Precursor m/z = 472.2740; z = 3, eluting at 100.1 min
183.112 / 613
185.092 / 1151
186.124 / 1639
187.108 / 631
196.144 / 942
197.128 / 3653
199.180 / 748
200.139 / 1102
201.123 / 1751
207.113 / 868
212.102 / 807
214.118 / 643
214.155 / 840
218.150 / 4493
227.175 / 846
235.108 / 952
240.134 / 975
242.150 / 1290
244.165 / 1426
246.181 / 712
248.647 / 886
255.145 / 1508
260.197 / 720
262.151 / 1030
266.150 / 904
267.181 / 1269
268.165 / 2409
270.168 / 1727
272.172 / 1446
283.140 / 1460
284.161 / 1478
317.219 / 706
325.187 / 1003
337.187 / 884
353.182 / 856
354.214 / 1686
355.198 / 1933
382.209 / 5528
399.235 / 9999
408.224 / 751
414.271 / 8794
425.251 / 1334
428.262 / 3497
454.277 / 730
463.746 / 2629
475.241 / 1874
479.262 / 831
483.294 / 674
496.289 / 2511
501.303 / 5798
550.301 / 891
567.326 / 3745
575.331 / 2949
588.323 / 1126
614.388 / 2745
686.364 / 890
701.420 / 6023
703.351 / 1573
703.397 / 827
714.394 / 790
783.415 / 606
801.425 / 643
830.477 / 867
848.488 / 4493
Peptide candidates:
1) GKVNPAFSLSPVAK, 99%
Mods: none
Formula: C65H107N17O18
Calculated monoisotopic mass: 1413.7980 Da
Mass error: +1.5 ppm
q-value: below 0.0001
Taxon: Chlorobaculum tepidum
Precursor neutral mass: 1413.800 Da
Order not fixed by the main ion series: G1-K2, V3-N4, A13-K14
Matched peaks: 399.24 -> b4+, 414.27 -> y4+, 701.42 -> y7+, 501.30 -> y5+, 382.21 -> b4-NH3+, 218.15 -> y2+, 848.49 -> y8+, 567.33 -> b6+, 197.13 -> int PV, 614.39 -> y6+, 496.29 -> b5+, 268.17 -> b3-NH3+, 355.20 -> int SPVA, 201.12 -> y2-NH3+, 186.12 -> b2+, 284.16 -> int SPV, 283.14 -> int NPA, 242.15 -> y5-H2O++, 267.18 -> b3-H2O+, 185.09 -> int SP, 200.14 -> y2-H2O+, 240.13 -> b5-NH3++, 235.11 -> int FS, 266.15 -> int SPV-H2O, 550.30 -> b6-NH3+, 248.65 -> b5++, 207.11 -> int FS-CO, 830.48 -> y8-H2O+, 479.26 -> b5-NH3+, 212.10 -> int NP, 714.39 -> b7+, 317.22 -> y3+, 483.29 -> y5-H2O+, 801.43 -> b8+, 214.12 -> int VN, 783.42 -> b8-H2O+

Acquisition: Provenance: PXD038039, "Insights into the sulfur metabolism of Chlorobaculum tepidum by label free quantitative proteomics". Sample from Chlorobaculum tepidum TLS. The proteins had been digested by trypsin. Fragmentation type: HCD.